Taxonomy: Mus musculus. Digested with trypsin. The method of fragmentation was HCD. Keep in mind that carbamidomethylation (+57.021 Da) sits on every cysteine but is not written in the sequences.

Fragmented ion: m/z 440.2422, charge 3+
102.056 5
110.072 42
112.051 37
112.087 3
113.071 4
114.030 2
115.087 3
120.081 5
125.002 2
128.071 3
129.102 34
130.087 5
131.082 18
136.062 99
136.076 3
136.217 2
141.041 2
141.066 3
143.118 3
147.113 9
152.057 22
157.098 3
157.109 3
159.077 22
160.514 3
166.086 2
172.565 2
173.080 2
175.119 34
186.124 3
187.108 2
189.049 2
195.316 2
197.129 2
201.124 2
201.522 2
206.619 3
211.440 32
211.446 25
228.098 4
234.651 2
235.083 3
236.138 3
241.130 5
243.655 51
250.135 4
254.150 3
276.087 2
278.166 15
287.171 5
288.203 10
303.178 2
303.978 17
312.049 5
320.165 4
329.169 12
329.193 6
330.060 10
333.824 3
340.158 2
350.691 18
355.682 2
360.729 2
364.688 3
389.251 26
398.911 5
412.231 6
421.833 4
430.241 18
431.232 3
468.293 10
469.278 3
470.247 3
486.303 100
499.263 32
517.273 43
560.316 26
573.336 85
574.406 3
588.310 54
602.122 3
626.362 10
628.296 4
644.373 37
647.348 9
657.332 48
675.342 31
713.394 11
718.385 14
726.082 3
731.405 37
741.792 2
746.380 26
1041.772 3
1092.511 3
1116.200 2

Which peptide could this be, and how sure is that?
RTATSASASPTLR
Assignment confidence: 99%
Alternative assignments: none

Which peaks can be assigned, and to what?
175.119 y1; 288.203 y2; 389.251 y3; 486.303 y4; 243.655 y4++; 573.336 y5; 287.171 y5++; 644.373 y6; 731.405 y7; 329.193 b3; 430.241 b4; 517.273 b5; 588.310 b6; 675.342 b7; 746.380 b8; 157.109 y1-H2O; 186.124 y3-H2O++; 468.293 y4-H2O; 469.278 y4-NH3; 234.651 y4-H2O++; 278.166 y5-H2O++; 626.362 y6-H2O; 713.394 y7-H2O; 241.130 b2-NH3; 412.231 b4-H2O; 206.619 b4-H2O++; 499.263 b5-H2O; 250.135 b5-H2O++; 657.332 b7-H2O; 329.169 b7-H2O++; 364.688 b8-H2O++; 560.316 a6; 647.348 a7; 718.385 a8; 131.082 int. SA-CO; 141.066 int. SA-H2O; 159.077 int. SA; 112.087 immonium R-NH3

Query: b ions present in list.
b3, b4, b5, b6, b7 and b8.

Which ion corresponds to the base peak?
The ion observed at m/z 486.303 is y4. It represents the last 4 residues (PTLR), charge 1+.

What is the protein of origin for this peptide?
Auxilin (Dnajc6, Q80TZ3), residues 587 to 599.